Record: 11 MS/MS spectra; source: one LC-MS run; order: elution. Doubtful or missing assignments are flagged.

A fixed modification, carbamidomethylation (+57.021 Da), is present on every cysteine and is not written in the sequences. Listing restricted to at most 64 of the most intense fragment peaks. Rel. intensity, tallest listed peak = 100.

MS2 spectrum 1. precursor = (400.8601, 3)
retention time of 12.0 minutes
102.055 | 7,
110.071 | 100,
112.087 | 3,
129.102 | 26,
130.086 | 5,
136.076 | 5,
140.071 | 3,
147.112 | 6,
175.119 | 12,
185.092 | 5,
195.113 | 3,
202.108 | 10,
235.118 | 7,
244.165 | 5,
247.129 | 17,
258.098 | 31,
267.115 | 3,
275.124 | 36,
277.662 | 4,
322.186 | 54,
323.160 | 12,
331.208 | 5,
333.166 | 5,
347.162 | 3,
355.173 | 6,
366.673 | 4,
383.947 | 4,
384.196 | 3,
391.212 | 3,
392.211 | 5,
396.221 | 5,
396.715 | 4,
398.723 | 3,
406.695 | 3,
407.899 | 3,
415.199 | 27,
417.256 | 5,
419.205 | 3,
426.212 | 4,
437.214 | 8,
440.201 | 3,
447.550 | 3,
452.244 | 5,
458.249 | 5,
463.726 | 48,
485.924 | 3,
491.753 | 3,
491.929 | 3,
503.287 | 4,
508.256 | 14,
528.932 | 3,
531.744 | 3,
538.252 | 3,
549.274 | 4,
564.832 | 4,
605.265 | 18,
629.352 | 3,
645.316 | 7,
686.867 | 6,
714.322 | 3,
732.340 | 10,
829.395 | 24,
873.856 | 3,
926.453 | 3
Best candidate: HHPPSHADFR 99%
From protein: FERM, ARHGEF and pleckstrin domain-containing protein 1 (FARP1, Q9Y4F1)
Position in protein: 702-711
Neutral mass: 1199.558 Da
Fragment ions: y1 = 175.119, y2 = 322.186, y3 = 437.214, y4 = 508.256, y5 = 645.316, y5^2 = 323.160, y6 = 732.340, y6^2 = 366.673, y7 = 829.395, y7^2 = 415.199, y8 = 926.453, y8^2 = 463.726, y9^3 = 355.173, b2 = 275.124, b4^2 = 235.118, b6^2 = 347.162, b8^2 = 440.201, y3-18 = 419.205, y6-18 = 714.322, b5-18 = 538.252, a2 = 247.129, PS internal = 185.092, PP internal = 195.113, PPSHAD internal = 605.265, immonium H = 110.071, immonium R-17 = 112.087

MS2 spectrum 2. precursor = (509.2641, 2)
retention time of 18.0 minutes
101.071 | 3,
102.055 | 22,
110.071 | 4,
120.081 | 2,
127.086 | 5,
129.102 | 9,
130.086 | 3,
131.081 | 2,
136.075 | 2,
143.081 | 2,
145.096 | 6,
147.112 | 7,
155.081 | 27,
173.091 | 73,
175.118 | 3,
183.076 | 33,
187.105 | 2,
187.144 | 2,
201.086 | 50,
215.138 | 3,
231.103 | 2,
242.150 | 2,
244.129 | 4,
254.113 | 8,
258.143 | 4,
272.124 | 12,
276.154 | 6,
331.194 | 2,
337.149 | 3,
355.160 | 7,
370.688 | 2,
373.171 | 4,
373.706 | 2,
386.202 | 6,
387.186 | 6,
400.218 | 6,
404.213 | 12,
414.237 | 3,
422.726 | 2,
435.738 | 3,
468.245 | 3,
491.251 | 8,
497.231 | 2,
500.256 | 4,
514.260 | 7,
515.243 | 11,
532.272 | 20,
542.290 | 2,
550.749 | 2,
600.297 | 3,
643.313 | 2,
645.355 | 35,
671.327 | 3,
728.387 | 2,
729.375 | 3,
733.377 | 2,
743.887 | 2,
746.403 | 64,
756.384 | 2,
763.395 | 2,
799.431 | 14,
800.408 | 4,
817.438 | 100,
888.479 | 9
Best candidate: [Acetyl]-SAATLQQEK 99%
From protein: Fibulin-1 (FBLN1, P23142)
Position in protein: 563-571
Neutral mass: 1016.514 Da
Fragment ions: y1 = 147.112, y2 = 276.154, y3 = 404.213, y4 = 532.272, y5 = 645.355, y6 = 746.403, y6^2 = 373.706, y7 = 817.438, y8 = 888.479, b2 = 201.086, b3 = 272.124, b4 = 373.171, y1-18 = 129.102, y1-17 = 130.086, y2-18 = 258.143, y3-18 = 386.202, y3-17 = 387.186, y4-18 = 514.260, y4-17 = 515.243, y6-18 = 728.387, y6-17 = 729.375, y7-18 = 799.431, y7-17 = 800.408, y7-18^2 = 400.218, y8-18^2 = 435.738, b2-18 = 183.076, b3-18 = 254.113, b4-18 = 355.160, b5-18 = 468.245, a1 = 102.055, a2 = 173.091, a3 = 244.129, precursor-18^2 = 500.256, AA internal = 143.081, TL-28 internal = 187.144, TL internal = 215.138, LQ internal = 242.150, ATLQ internal = 414.237, immonium Q = 101.071

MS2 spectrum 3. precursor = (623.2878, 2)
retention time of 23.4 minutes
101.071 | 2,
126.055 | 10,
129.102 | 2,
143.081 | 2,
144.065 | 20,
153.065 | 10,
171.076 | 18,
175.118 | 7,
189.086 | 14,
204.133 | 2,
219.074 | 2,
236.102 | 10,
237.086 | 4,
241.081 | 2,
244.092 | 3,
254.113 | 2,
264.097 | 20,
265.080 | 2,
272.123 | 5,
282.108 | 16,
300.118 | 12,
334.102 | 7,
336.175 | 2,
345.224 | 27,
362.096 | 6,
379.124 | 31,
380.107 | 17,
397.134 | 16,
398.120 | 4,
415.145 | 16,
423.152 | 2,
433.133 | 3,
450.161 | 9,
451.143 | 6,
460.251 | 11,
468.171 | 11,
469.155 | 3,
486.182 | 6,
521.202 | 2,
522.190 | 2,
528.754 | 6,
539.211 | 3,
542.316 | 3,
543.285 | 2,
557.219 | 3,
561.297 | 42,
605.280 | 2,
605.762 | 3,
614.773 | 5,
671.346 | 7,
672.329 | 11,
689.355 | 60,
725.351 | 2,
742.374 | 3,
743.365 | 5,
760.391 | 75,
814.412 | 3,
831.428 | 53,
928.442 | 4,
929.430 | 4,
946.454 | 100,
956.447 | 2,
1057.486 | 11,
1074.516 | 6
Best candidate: [Acetyl]-EQDAAQTDGLR 99%
From protein: Synaptopodin-2 (SYNPO2, Q9UMS6)
Position in protein: 521-531
Neutral mass: 1244.561 Da
Fragment ions: y1 = 175.118, y3 = 345.224, y4 = 460.251, y5 = 561.297, y6 = 689.355, y7 = 760.391, y8 = 831.428, y9 = 946.454, y10 = 1074.516, b2 = 300.118, b3 = 415.145, b4 = 486.182, b5 = 557.219, y5-18 = 543.285, y6-18 = 671.346, y6-17 = 672.329, y6-18^2 = 336.175, y7-17 = 743.365, y9-18 = 928.442, y9-17 = 929.430, y10-17 = 1057.486, y10-18^2 = 528.754, b2-18 = 282.108, b3-18 = 397.134, b3-17 = 398.120, b4-18 = 468.171, b4-17 = 469.155, b5-18 = 539.211, a1 = 144.065, a2 = 272.123, precursor-17^2 = 614.773, AA internal = 143.081, QD internal = 244.092, immonium Q = 101.071

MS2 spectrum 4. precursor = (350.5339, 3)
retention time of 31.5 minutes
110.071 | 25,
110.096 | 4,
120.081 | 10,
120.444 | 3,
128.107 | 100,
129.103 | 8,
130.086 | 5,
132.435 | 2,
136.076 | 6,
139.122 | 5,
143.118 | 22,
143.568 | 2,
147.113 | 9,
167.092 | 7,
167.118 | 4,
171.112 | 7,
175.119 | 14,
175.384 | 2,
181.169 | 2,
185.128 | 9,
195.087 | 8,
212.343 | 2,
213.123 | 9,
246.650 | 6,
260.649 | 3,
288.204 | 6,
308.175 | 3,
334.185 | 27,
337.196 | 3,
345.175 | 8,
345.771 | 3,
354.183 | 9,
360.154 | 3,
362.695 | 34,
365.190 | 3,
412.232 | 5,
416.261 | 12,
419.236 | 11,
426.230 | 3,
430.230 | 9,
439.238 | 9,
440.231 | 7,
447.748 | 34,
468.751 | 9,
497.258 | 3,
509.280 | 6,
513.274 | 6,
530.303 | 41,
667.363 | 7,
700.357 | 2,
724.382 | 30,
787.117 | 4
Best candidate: [Acetyl]-LGLGHNQIR 99%
From protein: Biglycan (BGN, P21810)
Position in protein: 258-266
Neutral mass: 1048.580 Da
Fragment ions: y1 = 175.119, y2 = 288.204, y3 = 416.261, y4 = 530.303, y5 = 667.363, y5^2 = 334.185, y6 = 724.382, y6^2 = 362.695, y7^2 = 419.236, y8^2 = 447.748, b2 = 213.123, b5^2 = 260.649, y4-17 = 513.274, y6-17^2 = 354.183, y8-17^2 = 439.238, a1 = 128.107, a2 = 185.128, GL-28 internal = 143.118, GH-28 internal = 167.092, GL internal = 171.112, GH internal = 195.087, GLGH internal = 365.190, immonium H = 110.071

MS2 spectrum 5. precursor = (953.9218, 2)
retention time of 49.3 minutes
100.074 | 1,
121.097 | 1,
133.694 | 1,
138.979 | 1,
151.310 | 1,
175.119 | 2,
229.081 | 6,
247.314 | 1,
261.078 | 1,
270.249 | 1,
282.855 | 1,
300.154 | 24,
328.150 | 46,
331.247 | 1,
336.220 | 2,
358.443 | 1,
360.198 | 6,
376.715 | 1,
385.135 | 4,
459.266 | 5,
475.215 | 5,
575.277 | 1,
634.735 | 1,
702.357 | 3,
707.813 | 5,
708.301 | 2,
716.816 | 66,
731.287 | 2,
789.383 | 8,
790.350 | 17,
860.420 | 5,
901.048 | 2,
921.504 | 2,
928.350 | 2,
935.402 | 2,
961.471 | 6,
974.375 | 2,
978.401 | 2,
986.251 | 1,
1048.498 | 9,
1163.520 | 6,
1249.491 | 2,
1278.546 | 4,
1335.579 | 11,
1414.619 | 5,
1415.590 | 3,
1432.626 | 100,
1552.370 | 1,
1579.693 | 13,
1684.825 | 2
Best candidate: [Carbamyl]-ADVFPGNDSTASQDVANR 90%
From protein: Protein kinase C alpha type (PRKCA, P17252)
Position in protein: 2-19
Neutral mass: 1905.829 Da
Fragment ions: y1 = 175.119, y3 = 360.198, y4 = 459.266, y6 = 702.357, y7 = 789.383, y8 = 860.420, y9 = 961.471, y10 = 1048.498, y11 = 1163.520, y14-17 = 1414.619, y14-17^2 = 707.813

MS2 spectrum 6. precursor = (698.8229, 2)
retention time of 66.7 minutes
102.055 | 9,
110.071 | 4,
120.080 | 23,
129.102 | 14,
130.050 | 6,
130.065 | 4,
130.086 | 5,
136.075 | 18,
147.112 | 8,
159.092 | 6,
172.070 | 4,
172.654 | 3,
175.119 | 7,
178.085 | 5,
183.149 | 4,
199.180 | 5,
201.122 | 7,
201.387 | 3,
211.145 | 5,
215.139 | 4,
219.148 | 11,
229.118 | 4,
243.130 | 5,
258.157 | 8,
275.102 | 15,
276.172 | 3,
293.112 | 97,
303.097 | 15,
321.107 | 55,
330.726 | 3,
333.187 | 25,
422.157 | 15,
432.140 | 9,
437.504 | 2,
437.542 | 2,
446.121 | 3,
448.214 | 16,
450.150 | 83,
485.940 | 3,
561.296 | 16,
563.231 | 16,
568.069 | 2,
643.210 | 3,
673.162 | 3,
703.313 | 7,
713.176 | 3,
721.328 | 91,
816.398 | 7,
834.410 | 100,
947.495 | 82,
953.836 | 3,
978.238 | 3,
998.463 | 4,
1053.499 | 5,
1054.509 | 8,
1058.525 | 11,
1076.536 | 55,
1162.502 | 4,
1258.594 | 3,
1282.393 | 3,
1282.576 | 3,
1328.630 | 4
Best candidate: [Acetyl]-DYELLCLDGTR 99%
From protein: Serotransferrin (TF, P02787)
Position in protein: 577-587
Neutral mass: 1395.631 Da
Fragment ions: y1 = 175.119, y3 = 333.187, y4 = 448.214, y5 = 561.296, y6 = 721.328, y7 = 834.410, y8 = 947.495, y9 = 1076.536, b2 = 321.107, b3 = 450.150, b4 = 563.231, y2-18 = 258.157, y6-18 = 703.313, y7-18 = 816.398, y9-18 = 1058.525, b2-18 = 303.097, b3-18 = 432.140, a1 = 130.050, a2 = 293.112, a3 = 422.157, LD-28 internal = 201.122, LD internal = 229.118, immonium E = 102.055, immonium Y = 136.075

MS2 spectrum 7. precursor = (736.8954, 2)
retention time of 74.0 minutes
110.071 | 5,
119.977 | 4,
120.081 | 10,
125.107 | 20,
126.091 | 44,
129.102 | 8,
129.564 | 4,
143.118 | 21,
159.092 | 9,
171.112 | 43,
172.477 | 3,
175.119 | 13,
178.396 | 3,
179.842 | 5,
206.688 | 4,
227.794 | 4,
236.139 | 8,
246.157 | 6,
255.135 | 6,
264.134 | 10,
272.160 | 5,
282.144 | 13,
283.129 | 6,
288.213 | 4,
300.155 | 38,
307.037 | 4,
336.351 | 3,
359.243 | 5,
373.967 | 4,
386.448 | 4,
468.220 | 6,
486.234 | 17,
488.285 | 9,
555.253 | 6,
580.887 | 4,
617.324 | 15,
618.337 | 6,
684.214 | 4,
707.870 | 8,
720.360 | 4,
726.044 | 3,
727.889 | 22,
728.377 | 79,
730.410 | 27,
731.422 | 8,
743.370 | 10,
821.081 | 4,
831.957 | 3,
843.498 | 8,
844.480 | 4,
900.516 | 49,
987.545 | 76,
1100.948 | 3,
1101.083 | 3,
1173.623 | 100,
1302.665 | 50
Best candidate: [Acetyl]-KEWSGLLEELAR 90%
From protein: ATP-dependent 6-phosphofructokinase, platelet type (PFKP, Q01813)
Position in protein: 139-150
Neutral mass: 1471.776 Da
Fragment ions: y1 = 175.119, y2 = 246.157, y3 = 359.243, y4 = 488.285, y5 = 617.324, y6 = 730.410, y7 = 843.498, y8 = 900.516, y9 = 987.545, y10 = 1173.623, y11 = 1302.665, b1 = 171.112, b2 = 300.155, b3 = 486.234, b6 = 743.370, b2-18 = 282.144, b2-17 = 283.129, b3-18 = 468.220, b4-18 = 555.253, a1 = 143.118, a2 = 272.160, precursor-18^2 = 727.889, precursor-17^2 = 728.377, immonium W = 159.092

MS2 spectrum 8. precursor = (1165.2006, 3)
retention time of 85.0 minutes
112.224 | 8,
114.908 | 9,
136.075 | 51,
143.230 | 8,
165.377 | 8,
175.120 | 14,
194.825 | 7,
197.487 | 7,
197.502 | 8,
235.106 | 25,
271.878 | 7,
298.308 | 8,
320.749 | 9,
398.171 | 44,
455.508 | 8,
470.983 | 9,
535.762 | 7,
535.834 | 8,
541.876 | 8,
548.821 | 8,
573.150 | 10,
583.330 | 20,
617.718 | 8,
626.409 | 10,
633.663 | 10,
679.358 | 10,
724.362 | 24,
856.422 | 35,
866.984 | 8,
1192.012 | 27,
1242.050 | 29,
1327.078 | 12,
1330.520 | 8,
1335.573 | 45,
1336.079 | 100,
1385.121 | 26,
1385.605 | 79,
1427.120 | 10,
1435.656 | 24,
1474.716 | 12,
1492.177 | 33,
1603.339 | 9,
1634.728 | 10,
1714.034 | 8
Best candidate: YAYLNVVGMVGSIDNDFCGTDMTIGTDSALHR via the M+1 peak 65%; else YAYLNVVGMVGSIDN[Deamidated]DFCGTDMTIGTDSALHR 25%
From protein: ATP-dependent 6-phosphofructokinase, platelet type (PFKP, Q01813)
Position in protein: 162-193
Neutral mass: 3492.580 Da (M+1 peak)
Fragment ions, taking the likeliest candidate: y1 = 175.120, y5 = 583.330, y8 = 856.422, y14 = 1474.716, y15 = 1634.728, y22^2 = 1192.012, y25^2 = 1335.573, y26^2 = 1385.121, b2 = 235.106, b3 = 398.171, b6 = 724.362, y25-17^2 = 1327.078, immonium Y = 136.075, y25^2 isotope = 1336.079

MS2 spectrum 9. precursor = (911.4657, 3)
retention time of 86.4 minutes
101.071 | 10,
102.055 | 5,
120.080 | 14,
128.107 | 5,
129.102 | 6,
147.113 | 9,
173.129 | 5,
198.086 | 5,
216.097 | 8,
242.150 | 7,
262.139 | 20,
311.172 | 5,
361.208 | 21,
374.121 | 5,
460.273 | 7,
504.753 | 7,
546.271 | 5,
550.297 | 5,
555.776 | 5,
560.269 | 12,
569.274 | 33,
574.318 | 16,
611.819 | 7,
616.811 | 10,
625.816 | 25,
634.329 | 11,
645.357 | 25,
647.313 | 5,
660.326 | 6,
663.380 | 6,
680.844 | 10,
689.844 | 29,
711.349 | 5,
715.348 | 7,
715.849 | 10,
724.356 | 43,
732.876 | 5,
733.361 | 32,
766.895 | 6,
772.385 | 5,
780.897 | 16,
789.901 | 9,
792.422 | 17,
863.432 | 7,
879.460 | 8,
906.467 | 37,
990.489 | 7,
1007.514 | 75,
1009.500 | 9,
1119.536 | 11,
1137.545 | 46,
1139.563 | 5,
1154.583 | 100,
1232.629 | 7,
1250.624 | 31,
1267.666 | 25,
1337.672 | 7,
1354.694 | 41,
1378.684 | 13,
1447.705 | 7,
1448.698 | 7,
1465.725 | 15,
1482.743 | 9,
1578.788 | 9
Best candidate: [Acetyl]-LKHELTDEELQSLFTNFANVVDK 99%
From protein: Afamin (AFM, P43652)
Position in protein: 557-579
Neutral mass: 2731.375 Da
Fragment ions: y1 = 147.113, y2 = 262.139, y3 = 361.208, y4 = 460.273, y5 = 574.318, y6 = 645.357, y7 = 792.422, y8 = 906.467, y9 = 1007.514, y10 = 1154.583, y11 = 1267.666, y12 = 1354.694, y13 = 1482.743, b4 = 550.297, b5 = 663.380, b7 = 879.460, b8^2 = 504.753, b9 = 1137.545, b9^2 = 569.274, b10 = 1250.624, b10^2 = 625.816, b11 = 1378.684, b11^2 = 689.844, b12 = 1465.725, b12^2 = 733.361, b13 = 1578.788, b13^2 = 789.901, b14^2 = 863.432, y1-18 = 129.102, y12-17 = 1337.672, y13-18^2 = 732.876, b8-18 = 990.489, b9-18 = 1119.536, b9-18^2 = 560.269, b10-18^2 = 616.811, b11-18^2 = 680.844, b12-18 = 1447.705, b12-17 = 1448.698, b12-18^2 = 724.356, b13-18^2 = 780.897, a1 = 128.107, QS-18 internal = 198.086, QS internal = 216.097, LQ internal = 242.150, DEE internal = 374.121, immonium Q = 101.071, immonium E = 102.055, immonium F = 120.080

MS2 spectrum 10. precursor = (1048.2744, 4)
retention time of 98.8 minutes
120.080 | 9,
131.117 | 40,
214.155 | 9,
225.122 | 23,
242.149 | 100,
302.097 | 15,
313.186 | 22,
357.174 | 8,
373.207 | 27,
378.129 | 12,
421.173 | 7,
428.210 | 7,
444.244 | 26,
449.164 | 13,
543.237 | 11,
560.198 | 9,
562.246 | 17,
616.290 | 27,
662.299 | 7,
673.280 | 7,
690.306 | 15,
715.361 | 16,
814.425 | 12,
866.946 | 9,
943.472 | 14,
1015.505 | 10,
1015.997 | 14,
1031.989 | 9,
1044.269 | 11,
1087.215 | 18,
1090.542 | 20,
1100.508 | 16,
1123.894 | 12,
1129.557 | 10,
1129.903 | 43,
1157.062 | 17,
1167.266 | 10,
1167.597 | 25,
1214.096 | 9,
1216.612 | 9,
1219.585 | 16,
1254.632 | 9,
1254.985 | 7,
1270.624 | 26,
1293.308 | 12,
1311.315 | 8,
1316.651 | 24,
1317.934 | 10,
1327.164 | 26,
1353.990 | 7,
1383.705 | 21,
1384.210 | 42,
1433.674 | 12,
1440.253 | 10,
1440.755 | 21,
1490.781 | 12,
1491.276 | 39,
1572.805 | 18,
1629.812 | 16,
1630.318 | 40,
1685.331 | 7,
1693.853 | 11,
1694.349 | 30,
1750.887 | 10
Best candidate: LQADDFLQDYTLLINILHSEDLGKDVEFEVVGDAPEK via the M+1 peak 60%; else LQADDFLQ[Deamidated]DYTLLINILHSEDLGKDVEFEVVGDAPEK 30%
Either deamidation, or the instrument picked a heavier isotope.
From protein: SUMO-activating enzyme subunit 2 (UBA2, Q9UBT2)
Position in protein: 517-553
Neutral mass: 4189.068 Da (M+1 peak)
Fragment ions, taking the likeliest candidate: y3 = 373.207, y4 = 444.244, y6 = 616.290, y7 = 715.361, y8 = 814.425, y9 = 943.472, y10 = 1090.542, y11 = 1219.585, y13 = 1433.674, y19^2 = 1031.989, y20^2 = 1100.508, y21^2 = 1157.062, y23^2 = 1270.624, y24^2 = 1327.164, y25^2 = 1383.705, y26^2 = 1440.253, y27^2 = 1490.781, y29^2 = 1629.812, y30^2 = 1693.853, y30^3 = 1129.557, y31^3 = 1167.266, y33^3 = 1254.632, y35^3 = 1316.651, b2 = 242.149, b3 = 313.186, b4 = 428.210, b5 = 543.237, b6 = 690.306, y30-17^2 = 1685.331, b2-17 = 225.122, b6-17 = 673.280, a2 = 214.155, ADD internal = 302.097, LQD internal = 357.174, DDF internal = 378.129, ADDF internal = 449.164, immonium F = 120.080, y31^3 isotope = 1167.597, y25^2 isotope = 1384.210, y26^2 isotope = 1440.755, y27^2 isotope = 1491.276, y29^2 isotope = 1630.318, y30^2 isotope = 1694.349

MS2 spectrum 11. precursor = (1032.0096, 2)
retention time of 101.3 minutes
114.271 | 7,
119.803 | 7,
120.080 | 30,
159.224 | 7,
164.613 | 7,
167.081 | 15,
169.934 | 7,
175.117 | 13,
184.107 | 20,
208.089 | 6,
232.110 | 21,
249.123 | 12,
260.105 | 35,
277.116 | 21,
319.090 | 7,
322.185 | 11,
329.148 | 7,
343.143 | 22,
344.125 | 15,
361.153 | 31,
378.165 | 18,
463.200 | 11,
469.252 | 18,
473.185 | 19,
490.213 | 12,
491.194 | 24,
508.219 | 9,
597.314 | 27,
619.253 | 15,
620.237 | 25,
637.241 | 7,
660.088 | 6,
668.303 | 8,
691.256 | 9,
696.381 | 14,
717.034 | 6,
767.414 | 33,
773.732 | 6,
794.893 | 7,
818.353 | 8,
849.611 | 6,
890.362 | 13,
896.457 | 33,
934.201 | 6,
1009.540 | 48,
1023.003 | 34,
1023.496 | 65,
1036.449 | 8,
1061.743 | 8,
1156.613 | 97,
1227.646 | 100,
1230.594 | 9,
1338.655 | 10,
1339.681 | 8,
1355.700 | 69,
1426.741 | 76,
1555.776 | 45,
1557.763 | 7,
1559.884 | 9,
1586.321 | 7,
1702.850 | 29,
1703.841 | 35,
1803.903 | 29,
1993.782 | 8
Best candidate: QMTFEAQAFLEAVQFFR 99%
From protein: Protein Niban 1 (NIBAN1, Q9BZQ8)
Position in protein: 205-221
Neutral mass: 2062.005 Da
Fragment ions: y1 = 175.117, y2 = 322.185, y3 = 469.252, y4 = 597.314, y5 = 696.381, y6 = 767.414, y7 = 896.457, y8 = 1009.540, y9 = 1156.613, y10 = 1227.646, y11 = 1355.700, y12 = 1426.741, y13 = 1555.776, y14 = 1702.850, y15 = 1803.903, b2 = 260.105, b3 = 361.153, b4 = 508.219, b3-18 = 343.143, b3-17 = 344.125, b4-18 = 490.213, b4-17 = 491.194, b5-18 = 619.253, b5-17 = 620.237, b7-18 = 818.353, b8-17 = 890.362, b9-18 = 1036.449, a2 = 232.110, precursor-18^2 = 1023.003, precursor-17^2 = 1023.496, TF internal = 249.123, FE internal = 277.116, TFE internal = 378.165, immonium F = 120.080, y14 isotope = 1703.841

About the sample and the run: Derived from Homo sapiens. Digestion: trypsin. MS/MS fragmentation: HCD.